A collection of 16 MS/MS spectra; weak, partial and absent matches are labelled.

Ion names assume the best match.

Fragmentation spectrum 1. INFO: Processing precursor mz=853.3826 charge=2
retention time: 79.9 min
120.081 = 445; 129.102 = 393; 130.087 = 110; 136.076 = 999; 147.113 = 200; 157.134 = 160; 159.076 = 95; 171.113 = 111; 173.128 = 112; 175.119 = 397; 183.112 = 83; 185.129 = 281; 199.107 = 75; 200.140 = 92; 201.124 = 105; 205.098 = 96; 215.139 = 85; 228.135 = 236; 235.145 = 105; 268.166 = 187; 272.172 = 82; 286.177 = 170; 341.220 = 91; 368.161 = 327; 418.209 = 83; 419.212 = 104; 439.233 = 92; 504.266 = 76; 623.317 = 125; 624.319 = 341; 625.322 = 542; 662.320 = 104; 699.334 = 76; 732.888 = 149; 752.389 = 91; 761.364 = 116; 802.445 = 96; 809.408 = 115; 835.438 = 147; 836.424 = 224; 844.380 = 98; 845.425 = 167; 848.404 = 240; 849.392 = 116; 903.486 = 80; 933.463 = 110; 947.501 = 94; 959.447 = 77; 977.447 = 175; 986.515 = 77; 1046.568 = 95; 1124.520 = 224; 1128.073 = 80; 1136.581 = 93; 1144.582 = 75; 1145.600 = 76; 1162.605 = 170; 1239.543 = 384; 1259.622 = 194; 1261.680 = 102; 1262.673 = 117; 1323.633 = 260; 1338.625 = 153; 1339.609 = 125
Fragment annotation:
mz,ion
147.113,y1 +K
504.266,y4 +DLE
761.364,y6 +AE(cam)
848.404,y7 +S
977.447,y8 +E
1124.520,y9 +F
1239.543,y10 +D
1338.625,y11 +V
205.098,b2 +FG
368.161,b3 +Y
129.102,y1-H2O
130.087,y1-NH3
959.447,y8-H2O
844.380,prec-H2O++
120.081,imm. F
136.076,imm. Y
Proposed peptide: FGYVDFESAE(cam)DLEK, moderate
Neutral mass: 1704.751 Da

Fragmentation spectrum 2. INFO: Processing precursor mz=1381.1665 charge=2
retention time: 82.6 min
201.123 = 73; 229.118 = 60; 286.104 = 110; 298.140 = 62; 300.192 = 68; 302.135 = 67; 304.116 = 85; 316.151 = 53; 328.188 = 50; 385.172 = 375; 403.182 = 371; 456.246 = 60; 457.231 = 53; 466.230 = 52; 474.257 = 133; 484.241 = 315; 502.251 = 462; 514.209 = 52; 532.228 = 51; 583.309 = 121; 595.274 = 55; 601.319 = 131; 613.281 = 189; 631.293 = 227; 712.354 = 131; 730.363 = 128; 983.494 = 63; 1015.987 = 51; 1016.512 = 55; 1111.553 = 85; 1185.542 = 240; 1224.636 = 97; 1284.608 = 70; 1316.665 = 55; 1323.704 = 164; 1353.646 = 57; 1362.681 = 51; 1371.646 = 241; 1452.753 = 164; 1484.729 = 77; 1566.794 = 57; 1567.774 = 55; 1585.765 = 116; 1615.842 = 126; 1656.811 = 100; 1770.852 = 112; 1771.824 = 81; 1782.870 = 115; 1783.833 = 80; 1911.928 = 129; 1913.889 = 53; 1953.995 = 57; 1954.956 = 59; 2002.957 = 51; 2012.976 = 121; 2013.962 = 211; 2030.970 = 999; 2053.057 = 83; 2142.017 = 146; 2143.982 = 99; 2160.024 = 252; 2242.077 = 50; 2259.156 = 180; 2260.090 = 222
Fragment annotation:
mz,ion
2002.957,y17
Proposed peptide: LQM(ox)EAGLC(pam)EEQLNQADALLQSDVR, very weak
Neutral mass: 2760.318 Da

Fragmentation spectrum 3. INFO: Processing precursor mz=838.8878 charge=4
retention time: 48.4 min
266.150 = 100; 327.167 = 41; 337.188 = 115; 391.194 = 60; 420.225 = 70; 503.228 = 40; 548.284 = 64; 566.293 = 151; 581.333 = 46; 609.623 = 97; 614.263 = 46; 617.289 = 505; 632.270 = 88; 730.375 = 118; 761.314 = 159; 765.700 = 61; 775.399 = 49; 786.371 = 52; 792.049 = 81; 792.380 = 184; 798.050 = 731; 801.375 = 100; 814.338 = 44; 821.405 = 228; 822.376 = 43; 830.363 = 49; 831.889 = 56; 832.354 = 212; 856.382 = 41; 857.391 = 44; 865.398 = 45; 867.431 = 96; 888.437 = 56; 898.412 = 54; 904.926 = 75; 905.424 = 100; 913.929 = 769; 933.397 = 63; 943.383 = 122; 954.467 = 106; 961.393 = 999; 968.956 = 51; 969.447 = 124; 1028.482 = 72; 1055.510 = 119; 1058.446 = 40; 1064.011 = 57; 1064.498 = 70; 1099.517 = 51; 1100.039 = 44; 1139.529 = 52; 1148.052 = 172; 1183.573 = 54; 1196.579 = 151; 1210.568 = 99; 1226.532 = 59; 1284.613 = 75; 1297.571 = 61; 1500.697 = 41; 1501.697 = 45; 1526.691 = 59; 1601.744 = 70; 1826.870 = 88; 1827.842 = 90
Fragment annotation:
mz,ion
391.194,y3 +SER
617.289,y5 +PE
730.375,y6 +L
867.431,y7 +H
954.467,y8 +S
1055.510,y9 +T
1183.573,y10 +Q
1284.613,y11 +T
1500.697,y13 +SE
1601.744,y14 +T
801.375,y14++
865.398,y15++ +Q
1826.870,y16 +P
913.929,y16++
609.623,y16+++
1028.482,y18++ +TQ
1064.011,y19++ +A
1099.517,y20++ +A
1148.052,y21++ +P
765.700,y21+++
1196.579,y22++ +P
798.050,y22+++
503.228,b4
632.270,b5 +E
761.314,b6 +E
832.354,b7 +A
961.393,b8 +E
1058.446,b9 +P
1226.532,b11 +PA
1297.571,b12 +A
1526.691,b14 +TQ
904.926,y16-H2O++
905.424,y16-NH3++
968.956,y17-H2O++
969.447,y17-NH3++
1139.529,y21-NH3++
614.263,b5-H2O
814.338,b7-H2O
943.383,b8-H2O
933.397,a8
266.150,PPA internal
327.167,TQP internal
337.188,PPAA internal
566.293,PPAATQ internal
1501.697,y13 isotope
Proposed peptide: KC(cam)E(me)AEEAEPPAATQPQTSETQTSHLPESER, weak; or K(me)C(cam)EAEEAEPPAATQPQTSETQTSHLPESER, very weak; or KC(cam)EAE(me)EAEPPAATQPQTSETQTSHLPESER, very weak
Too few site-determining ions to place the modification firmly.
Neutral mass: 3351.522 Da

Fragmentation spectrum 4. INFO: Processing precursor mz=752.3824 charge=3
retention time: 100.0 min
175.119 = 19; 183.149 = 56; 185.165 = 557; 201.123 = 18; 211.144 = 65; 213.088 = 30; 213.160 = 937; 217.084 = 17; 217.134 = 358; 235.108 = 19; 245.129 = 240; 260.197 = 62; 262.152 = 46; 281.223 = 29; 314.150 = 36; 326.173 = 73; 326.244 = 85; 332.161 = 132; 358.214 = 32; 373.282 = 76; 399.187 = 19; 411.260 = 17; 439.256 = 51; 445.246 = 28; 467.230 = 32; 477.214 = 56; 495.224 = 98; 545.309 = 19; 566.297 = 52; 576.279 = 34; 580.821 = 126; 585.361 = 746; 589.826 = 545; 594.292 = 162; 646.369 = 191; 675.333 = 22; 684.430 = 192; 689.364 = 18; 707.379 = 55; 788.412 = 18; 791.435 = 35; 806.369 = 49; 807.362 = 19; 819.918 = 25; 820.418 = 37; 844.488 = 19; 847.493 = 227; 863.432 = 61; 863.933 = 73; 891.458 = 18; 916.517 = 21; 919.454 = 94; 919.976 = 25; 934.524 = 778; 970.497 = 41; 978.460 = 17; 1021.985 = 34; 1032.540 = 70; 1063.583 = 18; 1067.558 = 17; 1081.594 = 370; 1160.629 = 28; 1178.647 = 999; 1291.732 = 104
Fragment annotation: none
Proposed peptide: unassigned
Neutral mass: 2254.125 Da

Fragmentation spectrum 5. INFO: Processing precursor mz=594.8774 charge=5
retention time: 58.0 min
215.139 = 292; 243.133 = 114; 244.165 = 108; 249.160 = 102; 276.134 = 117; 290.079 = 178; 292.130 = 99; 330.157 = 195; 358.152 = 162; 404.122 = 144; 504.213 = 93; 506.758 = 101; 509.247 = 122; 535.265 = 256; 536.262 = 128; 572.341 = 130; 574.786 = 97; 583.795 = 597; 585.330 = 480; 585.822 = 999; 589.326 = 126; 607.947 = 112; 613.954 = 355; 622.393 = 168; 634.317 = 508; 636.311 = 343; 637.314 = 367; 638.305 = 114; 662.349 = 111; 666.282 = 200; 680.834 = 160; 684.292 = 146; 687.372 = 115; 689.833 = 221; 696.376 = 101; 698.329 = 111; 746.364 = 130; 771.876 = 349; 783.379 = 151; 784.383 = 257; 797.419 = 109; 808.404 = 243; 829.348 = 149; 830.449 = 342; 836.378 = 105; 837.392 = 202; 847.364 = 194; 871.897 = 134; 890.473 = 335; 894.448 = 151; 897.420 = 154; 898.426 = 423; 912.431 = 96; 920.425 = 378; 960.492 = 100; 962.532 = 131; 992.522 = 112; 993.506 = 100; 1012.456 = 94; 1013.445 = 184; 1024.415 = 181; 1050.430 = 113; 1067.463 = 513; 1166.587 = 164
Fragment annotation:
mz,ion
698.329,y11++
836.378,y13++ +EF
871.897,y14++ +A
920.425,y15++ +P
613.954,y15+++
684.292,b6
847.364,b7 +Y
894.448,y7-H2O
535.265,y9-NH3++
504.213,b5-NH3
666.282,b6-H2O
829.348,b7-H2O
Proposed peptide: QATYGYYLGNPAEFH(cam)DSSDHHTFKK, very weak; or QATYGYYLGNPAEFHDSSDH(cam)HTFKK, very weak; or QATYGYYLGNPAEFHDSSDHH(cam)TFKK, very weak
Too few site-determining ions to place the modification firmly.
Neutral mass: 2969.351 Da

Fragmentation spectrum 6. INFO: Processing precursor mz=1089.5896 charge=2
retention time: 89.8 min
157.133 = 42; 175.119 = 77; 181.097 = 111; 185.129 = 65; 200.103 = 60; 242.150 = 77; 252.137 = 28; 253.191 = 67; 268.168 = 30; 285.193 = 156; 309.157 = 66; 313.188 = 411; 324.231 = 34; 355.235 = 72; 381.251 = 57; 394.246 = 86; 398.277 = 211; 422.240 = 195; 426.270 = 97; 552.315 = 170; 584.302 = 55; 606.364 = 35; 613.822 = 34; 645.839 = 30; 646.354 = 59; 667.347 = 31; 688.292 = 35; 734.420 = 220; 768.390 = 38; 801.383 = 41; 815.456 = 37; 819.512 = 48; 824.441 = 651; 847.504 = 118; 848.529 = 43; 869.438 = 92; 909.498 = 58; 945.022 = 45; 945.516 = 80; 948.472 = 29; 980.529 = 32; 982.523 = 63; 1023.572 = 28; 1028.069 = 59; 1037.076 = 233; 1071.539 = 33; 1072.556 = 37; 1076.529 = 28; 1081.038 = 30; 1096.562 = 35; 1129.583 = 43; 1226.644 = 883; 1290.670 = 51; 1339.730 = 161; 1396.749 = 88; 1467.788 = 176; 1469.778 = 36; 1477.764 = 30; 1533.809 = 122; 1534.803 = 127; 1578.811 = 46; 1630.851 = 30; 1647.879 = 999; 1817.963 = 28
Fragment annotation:
mz,ion
175.119,y1 +R
552.315,y4 +LTY
667.347,y5 +D
768.390,y6 +T
869.438,y7 +T
982.523,y8 +L
1129.583,y9 +F
1226.644,y10 +P
613.822,y10++
1339.730,y11 +I
1396.749,y12 +G
1467.788,y13 +A
185.129,b2 +IA
313.188,b4 +AG
426.270,b5 +L
157.133,a2
285.193,a4
398.277,a5
200.103,AAG internal
242.150,AGL internal
268.168,GLP internal
Proposed peptide: IAAGLPM(cam)AGIPFLTTDLTYR, moderate; or (cam)-IAAGLPMAGIPFLTTDLTYR, very weak
Too few site-determining ions to place the modification firmly.
Neutral mass: 2177.165 Da

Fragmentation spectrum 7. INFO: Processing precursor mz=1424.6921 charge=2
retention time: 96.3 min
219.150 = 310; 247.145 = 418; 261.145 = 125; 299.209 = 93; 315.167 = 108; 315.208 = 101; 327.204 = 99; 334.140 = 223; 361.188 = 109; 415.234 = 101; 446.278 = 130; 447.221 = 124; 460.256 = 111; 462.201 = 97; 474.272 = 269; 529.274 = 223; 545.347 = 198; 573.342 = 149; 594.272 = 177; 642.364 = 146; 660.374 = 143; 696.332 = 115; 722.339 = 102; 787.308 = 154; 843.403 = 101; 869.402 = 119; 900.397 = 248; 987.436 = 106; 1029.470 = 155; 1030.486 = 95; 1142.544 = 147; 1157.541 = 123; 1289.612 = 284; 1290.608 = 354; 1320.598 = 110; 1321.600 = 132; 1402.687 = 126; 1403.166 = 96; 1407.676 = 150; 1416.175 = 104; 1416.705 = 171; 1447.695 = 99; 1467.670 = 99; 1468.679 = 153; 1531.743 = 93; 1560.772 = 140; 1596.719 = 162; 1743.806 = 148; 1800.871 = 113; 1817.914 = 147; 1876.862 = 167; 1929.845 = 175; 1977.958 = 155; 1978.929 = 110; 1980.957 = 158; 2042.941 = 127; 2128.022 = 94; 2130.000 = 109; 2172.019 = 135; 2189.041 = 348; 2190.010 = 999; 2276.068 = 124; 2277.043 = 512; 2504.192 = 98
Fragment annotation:
mz,ion
261.145,y2 +IE
594.272,y5 +FGE
722.339,y7 +GA
869.402,y8 +F
1289.612,y11 +KEY
1402.687,y12 +I
247.145,b2 +VF
460.256,b5 +VGG
573.342,b6 +L
660.374,b7 +S
642.364,b7-H2O
219.150,a2
545.347,a6
1416.175,prec-NH3++
315.167,GGLS internal
327.204,VGGL internal
334.140,FGE internal
361.188,FVGG internal
1290.608,y11 isotope
Proposed peptide: VFVGGLSPDTSEEQIKEYFGAFGEIE, strong
Calculated mass: 2847.3491 Da | Neutral mass: 2847.370 Da

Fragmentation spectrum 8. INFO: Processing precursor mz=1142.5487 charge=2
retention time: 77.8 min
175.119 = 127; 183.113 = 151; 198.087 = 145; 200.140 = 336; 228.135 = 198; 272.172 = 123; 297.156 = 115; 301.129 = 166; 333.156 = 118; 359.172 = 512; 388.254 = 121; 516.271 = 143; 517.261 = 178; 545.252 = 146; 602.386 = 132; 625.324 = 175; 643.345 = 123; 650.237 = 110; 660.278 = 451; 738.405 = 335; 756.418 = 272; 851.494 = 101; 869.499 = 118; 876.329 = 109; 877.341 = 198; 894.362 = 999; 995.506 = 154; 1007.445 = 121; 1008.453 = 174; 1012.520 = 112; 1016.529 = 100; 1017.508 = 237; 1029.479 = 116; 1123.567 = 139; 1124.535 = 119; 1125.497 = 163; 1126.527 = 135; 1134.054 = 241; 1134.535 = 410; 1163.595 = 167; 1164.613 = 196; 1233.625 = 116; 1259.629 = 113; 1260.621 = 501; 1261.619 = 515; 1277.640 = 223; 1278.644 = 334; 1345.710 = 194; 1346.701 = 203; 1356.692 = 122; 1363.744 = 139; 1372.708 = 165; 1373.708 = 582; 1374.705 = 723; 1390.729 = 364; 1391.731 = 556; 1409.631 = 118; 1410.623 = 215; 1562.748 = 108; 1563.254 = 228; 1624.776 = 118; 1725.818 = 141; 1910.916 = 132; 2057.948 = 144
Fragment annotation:
mz,ion
650.237,y5
894.362,y7 +PF
1007.445,y8 +I
1409.631,y11 +HQH
228.135,b2 +QV
1012.520,b9
1277.640,b11 +QH
1390.729,b12 +I
877.341,y7-NH3
995.506,b9-NH3
1123.567,b10-NH3
1259.629,b11-H2O
1260.621,b11-NH3
1372.708,b12-H2O
1373.708,b12-NH3
200.140,a2
333.156,FGQ internal
359.172,PFN internal
516.271,IHQH internal
545.252,PFNW internal
660.278,PFNWD internal
1261.619,b11-NH3 isotope
1278.644,b11 isotope
1374.705,b12-NH3 isotope
1391.731,b12 isotope
Proposed peptide: QVFGQTTIHQHIPFNWDSE, strong
Calculated mass: 2283.0709 Da | Neutral mass: 2283.083 Da

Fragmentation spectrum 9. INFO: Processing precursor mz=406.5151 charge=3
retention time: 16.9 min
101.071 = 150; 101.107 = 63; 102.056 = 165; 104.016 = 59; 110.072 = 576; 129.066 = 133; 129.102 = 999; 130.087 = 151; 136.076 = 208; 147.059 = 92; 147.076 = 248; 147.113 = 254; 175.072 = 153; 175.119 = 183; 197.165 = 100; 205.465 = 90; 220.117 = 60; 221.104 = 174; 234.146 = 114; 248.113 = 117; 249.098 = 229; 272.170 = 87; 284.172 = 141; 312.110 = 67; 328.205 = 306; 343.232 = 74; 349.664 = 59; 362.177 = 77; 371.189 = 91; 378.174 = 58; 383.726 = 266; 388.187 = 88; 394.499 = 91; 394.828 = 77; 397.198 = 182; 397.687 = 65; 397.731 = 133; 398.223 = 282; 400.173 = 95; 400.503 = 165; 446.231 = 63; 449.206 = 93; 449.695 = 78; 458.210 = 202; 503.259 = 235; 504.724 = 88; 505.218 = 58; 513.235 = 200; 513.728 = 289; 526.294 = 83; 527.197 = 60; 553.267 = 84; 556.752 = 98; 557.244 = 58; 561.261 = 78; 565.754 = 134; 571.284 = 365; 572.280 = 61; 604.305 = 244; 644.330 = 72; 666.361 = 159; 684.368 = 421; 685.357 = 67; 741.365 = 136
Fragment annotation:
mz,ion
175.119,y1 +R
272.170,y2 +P
446.231,y4 +SS
503.259,y5 +G
604.305,y6 +T
741.365,y7 +H
371.189,y7++
458.210,y8++ +C(pam)
565.754,y10++ +SQ
175.072,b2 +SS
362.177,y7-H2O++
449.206,y8-H2O++
449.695,y8-NH3++
513.235,y9-H2O++
513.728,y9-NH3++
556.752,y10-H2O++
557.244,y10-NH3++
147.076,a2
101.071,imm. Q
110.072,imm. H
Proposed peptide: SSQC(pam)HTGSSPR, strong
Calculated mass: 1216.5255 Da | Neutral mass: 1216.523 Da

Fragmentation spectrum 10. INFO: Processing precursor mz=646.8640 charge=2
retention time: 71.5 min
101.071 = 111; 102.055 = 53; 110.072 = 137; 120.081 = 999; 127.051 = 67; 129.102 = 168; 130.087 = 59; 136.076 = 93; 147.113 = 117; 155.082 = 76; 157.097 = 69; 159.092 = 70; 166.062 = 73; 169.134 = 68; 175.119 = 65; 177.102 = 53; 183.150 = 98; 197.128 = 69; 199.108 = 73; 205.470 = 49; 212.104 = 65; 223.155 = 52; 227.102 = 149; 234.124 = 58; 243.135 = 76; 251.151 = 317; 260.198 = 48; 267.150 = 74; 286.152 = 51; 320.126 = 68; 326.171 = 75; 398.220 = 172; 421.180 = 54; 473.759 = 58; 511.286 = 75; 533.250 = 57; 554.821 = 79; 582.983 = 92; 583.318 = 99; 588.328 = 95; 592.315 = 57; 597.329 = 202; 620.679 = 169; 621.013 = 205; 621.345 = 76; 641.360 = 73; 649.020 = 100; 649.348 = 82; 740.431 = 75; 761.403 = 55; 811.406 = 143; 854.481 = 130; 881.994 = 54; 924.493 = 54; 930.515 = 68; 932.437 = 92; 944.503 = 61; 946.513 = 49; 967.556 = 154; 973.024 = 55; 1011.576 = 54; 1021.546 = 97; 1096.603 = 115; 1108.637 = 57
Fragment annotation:
mz,ion
147.113,y1 +K
260.198,y2 +L
641.360,y6
740.431,y7 +V
854.481,y8 +N
967.556,y9 +L
1096.603,y10 +E
597.329,y11++ +P
197.128,b2 +VP
326.171,b3 +E
129.102,y1-H2O
130.087,y1-NH3
588.328,y11-H2O++
169.134,a2
101.071,imm. Q
102.055,imm. E
Proposed peptide: VPELNVQN(-nh3)GVLK, weak; or VPELNVQ(-nh3)NGVLK, very weak
Too few site-determining ions to place the modification firmly.
Neutral mass: 1291.713 Da

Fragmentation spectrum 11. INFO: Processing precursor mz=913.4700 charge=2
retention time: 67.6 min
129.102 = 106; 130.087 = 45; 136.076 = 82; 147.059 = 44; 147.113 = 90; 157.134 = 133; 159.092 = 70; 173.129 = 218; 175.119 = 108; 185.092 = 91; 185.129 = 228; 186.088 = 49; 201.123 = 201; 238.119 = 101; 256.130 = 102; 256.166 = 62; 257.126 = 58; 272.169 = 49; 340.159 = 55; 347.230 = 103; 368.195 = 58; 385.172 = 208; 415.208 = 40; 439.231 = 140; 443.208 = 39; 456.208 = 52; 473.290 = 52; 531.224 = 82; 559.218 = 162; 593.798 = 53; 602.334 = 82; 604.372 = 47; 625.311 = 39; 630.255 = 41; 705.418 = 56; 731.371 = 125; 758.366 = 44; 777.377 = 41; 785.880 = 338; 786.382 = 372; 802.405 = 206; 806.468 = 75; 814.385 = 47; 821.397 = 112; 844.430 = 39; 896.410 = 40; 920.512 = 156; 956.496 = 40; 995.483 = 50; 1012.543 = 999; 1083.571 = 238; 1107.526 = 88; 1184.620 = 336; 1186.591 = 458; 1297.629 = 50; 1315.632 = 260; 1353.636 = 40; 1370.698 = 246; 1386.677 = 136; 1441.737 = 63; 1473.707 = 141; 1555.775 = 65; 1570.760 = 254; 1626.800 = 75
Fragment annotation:
mz,ion
175.119,y1 +R
731.371,y6
802.405,y7 +A
1012.543,y9 +PI
1186.591,y10 +C(pam)
593.798,y10++
1315.632,y11 +E
1386.677,y12 +A
1473.707,y13 +S
1570.760,y14 +P
785.880,y14++
821.397,y15++ +A
185.129,b2 +AL
256.166,b3 +A
814.385,b8
1353.636,b13
1297.629,y11-H2O
157.134,a2
786.382,a8
185.092,PS internal
238.119,APS-H2O internal
256.130,APS internal
385.172,PSAE internal
559.218,PSAEC(pam) internal
Proposed peptide: ALAPSAEC(pam)PIAEENLAR, strong
Calculated mass: 1824.9040 Da | Neutral mass: 1824.925 Da

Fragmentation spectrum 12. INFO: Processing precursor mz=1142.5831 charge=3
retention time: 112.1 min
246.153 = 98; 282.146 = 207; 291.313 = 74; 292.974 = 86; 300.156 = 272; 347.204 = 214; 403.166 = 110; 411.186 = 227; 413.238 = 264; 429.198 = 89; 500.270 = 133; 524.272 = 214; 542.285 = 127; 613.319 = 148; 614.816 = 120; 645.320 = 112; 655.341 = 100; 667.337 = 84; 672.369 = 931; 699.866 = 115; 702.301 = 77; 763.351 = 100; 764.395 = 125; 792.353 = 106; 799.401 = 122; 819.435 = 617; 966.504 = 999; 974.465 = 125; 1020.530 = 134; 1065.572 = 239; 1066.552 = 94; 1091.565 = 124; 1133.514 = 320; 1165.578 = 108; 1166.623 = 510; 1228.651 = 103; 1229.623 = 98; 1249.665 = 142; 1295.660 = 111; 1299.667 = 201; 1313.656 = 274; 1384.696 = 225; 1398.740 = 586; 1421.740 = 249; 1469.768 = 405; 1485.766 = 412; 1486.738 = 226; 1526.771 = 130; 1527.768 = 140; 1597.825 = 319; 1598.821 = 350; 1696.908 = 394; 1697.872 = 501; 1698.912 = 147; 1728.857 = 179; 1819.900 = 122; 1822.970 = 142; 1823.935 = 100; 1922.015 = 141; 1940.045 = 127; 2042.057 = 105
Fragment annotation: none
Proposed peptide: unknown
Neutral mass: 3424.727 Da

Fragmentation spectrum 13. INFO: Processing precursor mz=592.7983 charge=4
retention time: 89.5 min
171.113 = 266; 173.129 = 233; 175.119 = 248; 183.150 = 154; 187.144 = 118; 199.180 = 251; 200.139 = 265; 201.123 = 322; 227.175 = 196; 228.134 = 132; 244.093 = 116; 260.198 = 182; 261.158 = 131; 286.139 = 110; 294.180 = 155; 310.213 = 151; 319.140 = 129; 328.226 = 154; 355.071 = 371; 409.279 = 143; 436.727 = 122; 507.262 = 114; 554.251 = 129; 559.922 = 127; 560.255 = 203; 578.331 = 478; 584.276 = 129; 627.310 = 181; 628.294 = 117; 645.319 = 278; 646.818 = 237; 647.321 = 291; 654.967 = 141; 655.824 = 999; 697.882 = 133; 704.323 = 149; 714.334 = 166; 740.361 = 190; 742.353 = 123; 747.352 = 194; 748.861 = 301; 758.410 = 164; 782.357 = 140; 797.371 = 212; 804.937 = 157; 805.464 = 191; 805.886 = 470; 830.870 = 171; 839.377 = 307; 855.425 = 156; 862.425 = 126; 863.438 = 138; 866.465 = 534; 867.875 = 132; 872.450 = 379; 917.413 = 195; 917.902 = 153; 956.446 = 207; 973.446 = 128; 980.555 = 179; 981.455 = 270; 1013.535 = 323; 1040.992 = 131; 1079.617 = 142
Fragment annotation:
mz,ion
260.198,y2 +IK
261.158,y4++ +NF
578.331,y5 +G
805.464,y7 +NI
655.824,y11++
748.861,y12++ +W
805.886,y13++ +N
862.425,y14++ +L
645.319,b6
758.410,b7 +L
872.450,b8 +N
436.727,b8++
782.357,b13++
839.377,b14++ +N
981.455,b17++ +IGN
646.818,y11-H2O++
647.321,y11-NH3++
740.361,y12-NH3++
797.371,y13-NH3++
627.310,b6-H2O
628.294,b6-NH3
855.425,b8-NH3
830.870,b14-NH3++
171.113,IG internal
173.129,SL-CO internal
200.139,LN-CO internal
201.123,SL internal
228.134,LN internal
244.093,NE internal
319.140,GNF internal
Proposed peptide: KVNESSLNWPQLENIGNFIK and a potassium ion in place of a proton (+37.956 Da), position not fixed by the fragments, strong
Neutral mass: 2367.164 Da

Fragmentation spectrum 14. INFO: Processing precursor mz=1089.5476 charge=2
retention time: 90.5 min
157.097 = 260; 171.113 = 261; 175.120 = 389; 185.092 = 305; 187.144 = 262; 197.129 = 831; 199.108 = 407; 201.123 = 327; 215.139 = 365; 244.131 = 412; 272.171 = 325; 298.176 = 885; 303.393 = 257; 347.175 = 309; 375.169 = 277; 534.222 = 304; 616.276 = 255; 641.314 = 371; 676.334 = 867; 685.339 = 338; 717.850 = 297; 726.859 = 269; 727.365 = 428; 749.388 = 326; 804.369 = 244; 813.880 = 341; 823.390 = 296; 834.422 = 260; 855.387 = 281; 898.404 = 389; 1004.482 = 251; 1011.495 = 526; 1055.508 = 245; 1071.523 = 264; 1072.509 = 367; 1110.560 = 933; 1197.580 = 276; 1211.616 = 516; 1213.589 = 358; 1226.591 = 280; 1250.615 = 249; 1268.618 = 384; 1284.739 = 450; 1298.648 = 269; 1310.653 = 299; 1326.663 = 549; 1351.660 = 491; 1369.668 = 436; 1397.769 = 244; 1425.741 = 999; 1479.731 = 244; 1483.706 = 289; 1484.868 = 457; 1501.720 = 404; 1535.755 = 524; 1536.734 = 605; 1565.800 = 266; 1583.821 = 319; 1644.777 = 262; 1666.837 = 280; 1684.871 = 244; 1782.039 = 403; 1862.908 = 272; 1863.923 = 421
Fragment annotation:
mz,ion
1501.720,y15
1862.908,y18 +PTY
215.139,b2 +LT
1213.589,b11
1326.663,b12 +L
1425.741,b13 +V
1583.821,b15 +SA
1684.871,b16 +T
201.123,y2-H2O
1483.706,y15-H2O
197.129,b2-H2O
298.176,b3-H2O
1565.800,b15-H2O
1666.837,b16-H2O
834.422,b16-NH3++
187.144,a2
244.131,SGV internal
375.169,MSGV internal
534.222,PTYGD internal
1863.923,y18 isotope
Proposed peptide: LTTPTYGDLNHLVSATMSGVT, strong
Calculated mass: 2177.0674 Da | Neutral mass: 2177.081 Da

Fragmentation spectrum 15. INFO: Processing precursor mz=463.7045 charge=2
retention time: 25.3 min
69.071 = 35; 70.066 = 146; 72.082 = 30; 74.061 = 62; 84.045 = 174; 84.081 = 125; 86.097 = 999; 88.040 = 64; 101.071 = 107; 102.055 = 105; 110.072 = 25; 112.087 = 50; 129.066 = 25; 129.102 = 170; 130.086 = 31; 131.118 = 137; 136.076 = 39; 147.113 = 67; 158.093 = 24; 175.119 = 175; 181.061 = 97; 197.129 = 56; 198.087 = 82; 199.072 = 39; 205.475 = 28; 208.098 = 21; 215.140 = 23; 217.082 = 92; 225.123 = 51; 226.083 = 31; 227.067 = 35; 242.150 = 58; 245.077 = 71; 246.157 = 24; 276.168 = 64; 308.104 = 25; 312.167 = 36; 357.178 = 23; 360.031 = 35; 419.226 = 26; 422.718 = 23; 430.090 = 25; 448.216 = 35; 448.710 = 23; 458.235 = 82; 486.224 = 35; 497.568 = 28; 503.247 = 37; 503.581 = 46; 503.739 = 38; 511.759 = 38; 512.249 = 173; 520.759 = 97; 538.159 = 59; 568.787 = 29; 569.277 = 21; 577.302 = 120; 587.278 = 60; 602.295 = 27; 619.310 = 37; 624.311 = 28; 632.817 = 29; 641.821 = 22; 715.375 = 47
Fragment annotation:
mz,ion
175.119,y1 +R
276.168,y2 +T
619.310,y5 +DDL
308.104,b2 +RC(triox)
538.159,b4 +DD
158.093,y1-NH3
74.061,imm. T
86.097,imm. L/I
88.040,imm. D
112.087,imm. R-NH3
Proposed peptide: RC(triox)DDLTR, very weak
Neutral mass: 925.394 Da

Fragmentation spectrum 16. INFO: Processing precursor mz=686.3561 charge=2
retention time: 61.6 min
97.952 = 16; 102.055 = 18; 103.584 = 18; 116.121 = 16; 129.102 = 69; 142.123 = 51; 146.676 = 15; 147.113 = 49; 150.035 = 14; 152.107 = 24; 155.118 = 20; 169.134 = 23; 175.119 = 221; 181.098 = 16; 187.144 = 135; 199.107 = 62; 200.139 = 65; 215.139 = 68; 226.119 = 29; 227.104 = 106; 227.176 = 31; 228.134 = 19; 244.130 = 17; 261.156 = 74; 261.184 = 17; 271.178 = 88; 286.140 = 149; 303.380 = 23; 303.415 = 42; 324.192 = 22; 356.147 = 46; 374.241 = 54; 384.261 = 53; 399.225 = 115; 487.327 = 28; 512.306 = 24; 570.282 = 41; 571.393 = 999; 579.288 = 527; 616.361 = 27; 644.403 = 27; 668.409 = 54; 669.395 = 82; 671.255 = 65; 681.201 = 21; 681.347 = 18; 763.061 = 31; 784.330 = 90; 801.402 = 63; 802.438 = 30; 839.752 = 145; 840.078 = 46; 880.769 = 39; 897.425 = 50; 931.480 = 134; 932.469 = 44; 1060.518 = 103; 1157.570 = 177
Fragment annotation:
mz,ion
147.113,y1 +K
261.156,y2 +N
374.241,y3 +L
487.327,y4 +I
616.361,y5 +E
802.438,y6 +E(cam)
931.480,y7 +E
1060.518,y8 +E
1157.570,y9 +P
579.288,y9++
215.139,b2 +LT
570.282,b5 +PEE
129.102,y1-H2O
244.130,y2-NH3
187.144,a2
356.147,PEE internal
671.255,PEEE(cam)E internal
102.055,imm. E
Proposed peptide: LTPEEE(cam)EILNK, weak; or LTPEEEE(cam)ILNK, very weak
Too few site-determining ions to place the modification firmly.
Neutral mass: 1370.698 Da

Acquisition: The sample originates from Homo sapiens. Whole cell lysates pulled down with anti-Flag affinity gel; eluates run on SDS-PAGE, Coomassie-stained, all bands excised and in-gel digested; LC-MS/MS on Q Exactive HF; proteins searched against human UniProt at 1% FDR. Proteins were cut into peptides with trypsin. Mass spectrometer: Q Exactive HF. Fragmentation method: HCD.